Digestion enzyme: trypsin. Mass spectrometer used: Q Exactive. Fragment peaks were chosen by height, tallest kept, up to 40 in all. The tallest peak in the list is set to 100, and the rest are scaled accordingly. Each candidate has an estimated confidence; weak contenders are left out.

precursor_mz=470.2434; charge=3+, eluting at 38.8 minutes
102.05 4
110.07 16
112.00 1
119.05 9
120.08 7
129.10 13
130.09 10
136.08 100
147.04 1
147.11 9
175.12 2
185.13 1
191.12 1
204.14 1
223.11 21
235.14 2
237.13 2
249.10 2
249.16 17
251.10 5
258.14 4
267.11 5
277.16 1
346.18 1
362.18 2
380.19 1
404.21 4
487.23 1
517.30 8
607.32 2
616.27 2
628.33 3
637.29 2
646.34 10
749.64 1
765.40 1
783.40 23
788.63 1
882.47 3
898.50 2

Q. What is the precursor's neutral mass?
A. From (m/z − 1.00728) × 3 we get 1407.708 Da.

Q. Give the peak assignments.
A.
147.11: y1 +K
404.21: y4 +GAE
517.30: y5 +L
646.34: y6 +E
783.40: y7 +H
882.47: y8 +V
277.16: b2 +YL
129.10: y1-H2O
130.09: y1-NH3
258.14: y2-H2O
628.33: y6-H2O
765.40: y7-H2O
346.18: b3-H2O
249.16: a2
223.11: int. SY-CO
237.13: int. VH
249.10: int. HE-H2O
251.10: int. SY
267.11: int. HE
362.18: int. HEL-H2O
380.19: int. HEL
487.23: int. SYVH
102.05: E immonium
110.07: H immonium
136.08: Y immonium

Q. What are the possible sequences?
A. YLSYVHELGAEK
Est. probability: 0.99

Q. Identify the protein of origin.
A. UspA domain-containing protein (TPE_0483, S6A802, Treponema pedis), residues 76 to 87.

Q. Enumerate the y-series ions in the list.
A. y1, y4, y5, y6, y7 and y8.

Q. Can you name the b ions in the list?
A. b2.

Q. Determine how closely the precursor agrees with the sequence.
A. The calculated value is m/z 470.2418, and the resulting error is +3.5 ppm.